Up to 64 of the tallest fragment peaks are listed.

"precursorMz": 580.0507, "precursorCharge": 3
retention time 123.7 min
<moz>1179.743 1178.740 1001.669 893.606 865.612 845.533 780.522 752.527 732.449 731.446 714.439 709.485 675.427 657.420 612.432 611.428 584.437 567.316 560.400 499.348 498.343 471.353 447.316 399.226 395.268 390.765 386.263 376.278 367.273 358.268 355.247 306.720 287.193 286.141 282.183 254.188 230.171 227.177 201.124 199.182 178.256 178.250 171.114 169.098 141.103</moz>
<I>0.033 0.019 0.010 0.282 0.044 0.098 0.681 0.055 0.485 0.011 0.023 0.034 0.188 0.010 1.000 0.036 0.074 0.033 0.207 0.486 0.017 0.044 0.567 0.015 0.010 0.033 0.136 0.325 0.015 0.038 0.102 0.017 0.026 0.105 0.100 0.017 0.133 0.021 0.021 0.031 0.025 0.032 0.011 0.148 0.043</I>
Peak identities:
376.28: y1+ +K(tmt)
447.32: y2+ +A
560.40: y3+ +L
675.43: y4+ +D
732.45: y5+ +G
845.53: y6+ +I
287.19: b1+ +(tmt)-G
386.26: b2+ +V
499.35: b3+ +L
612.43: b4+ +I
709.49: b5+ +P
780.52: b6+ +A
893.61: b7+ +L
1178.74: b10+ +IGD
657.42: y4-H2O+
714.44: y5-H2O+
358.27: a2+
471.35: a3+
584.44: a4+
752.53: a6+
865.61: a7+
141.10: int PA-CO
169.10: int PA
171.11: int IG
199.18: int LI-CO
227.18: int LI
282.18: int IPA
286.14: int IGD
395.27: int LIPA
399.23: int LIGD
567.32: int PALIGD
230.17: whole tag
Potential peptides:
1. (tmt)-GVLIPALIGDLAK(tmt) (prob. 99%)
Modified residues: a TMT 6/10/11-plex tag on the N-terminus and a TMT 6/10/11-plex tag on K13 | Molecular formula: C76[13C]8H146N16[15N]2O20 | Error: +7.6 ppm | Share of listed intensity explained: 94% | Backbone bonds with an ion: 12 of 12 | Protein: 5-formyltetrahydrofolate cyclo-ligase (Dhaf_1395, B8G2D3) | Organism: Desulfitobacterium hafniense | Observed mass: 1737.130 Da

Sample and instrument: This sample is of Desulfitobacterium hafniense DCB-2 origin. The sample: strain: DCB-2; material: cells; extract: OFF-Gel peptide fraction; fraction: 07. Proteins were cut into peptides with trypsin. Data were collected with HCD fragmentation on Orbitrap Fusion Lumos.